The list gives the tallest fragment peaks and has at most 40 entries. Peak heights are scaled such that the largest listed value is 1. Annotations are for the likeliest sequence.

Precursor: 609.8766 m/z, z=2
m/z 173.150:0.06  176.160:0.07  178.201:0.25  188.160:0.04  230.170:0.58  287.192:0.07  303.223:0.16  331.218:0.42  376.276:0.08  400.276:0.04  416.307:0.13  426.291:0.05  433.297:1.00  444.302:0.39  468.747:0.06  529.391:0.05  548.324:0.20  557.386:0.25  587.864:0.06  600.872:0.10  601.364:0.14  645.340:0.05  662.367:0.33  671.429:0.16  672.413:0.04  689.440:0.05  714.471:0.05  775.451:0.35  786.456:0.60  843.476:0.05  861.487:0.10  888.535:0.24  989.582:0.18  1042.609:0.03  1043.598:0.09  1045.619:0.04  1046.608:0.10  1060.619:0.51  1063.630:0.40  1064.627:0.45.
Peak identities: 376.276 (y1+) | 433.297 (y2+) | 548.324 (y3+) | 287.192 (b1+) | 400.276 (b2+) | 671.429 (b5+) | 786.456 (b6+) | 843.476 (b7+) | 600.872 (parent-H2O++) | 601.364 (parent-NH3++) | 230.170 (cleaved tag)
Peptide candidates:
1) [+229.1629]-GLSLADGK[+229.1629] [75%]
Neutral mass: 1217.739 Da

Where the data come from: Sample from Mus musculus. The sample: run type: fraction series; material: liver; genotype: Hlcs floxed; time: 24 h fasted; tmt mix: eGFP-injected control and iCre-injected Hlcs liver knockout; fraction: 6. The digestion used trypsin. The instrument was Orbitrap Fusion Lumos, and the fragmentation method was HCD.